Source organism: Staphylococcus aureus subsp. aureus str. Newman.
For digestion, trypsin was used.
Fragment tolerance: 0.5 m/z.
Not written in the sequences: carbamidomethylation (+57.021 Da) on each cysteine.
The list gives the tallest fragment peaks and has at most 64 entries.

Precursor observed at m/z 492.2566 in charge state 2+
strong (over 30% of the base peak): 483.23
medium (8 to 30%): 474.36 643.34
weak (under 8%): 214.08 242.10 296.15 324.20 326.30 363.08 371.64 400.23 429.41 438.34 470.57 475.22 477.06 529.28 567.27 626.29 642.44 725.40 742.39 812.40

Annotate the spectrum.
324.20 → b3-NH3
371.64 → y6^2+
400.23 → y3
483.23 → prec-H2O^2+
529.28 → y4
643.34 → y5
742.39 → y6

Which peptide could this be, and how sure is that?
QIVNENMK[Label:13C(6)15N(2)]
Confidence: almost certain, 99%
Lower-ranked matches: none

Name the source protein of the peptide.
Threonine--tRNA ligase (thrS, A6QHL6), residues 128 to 135.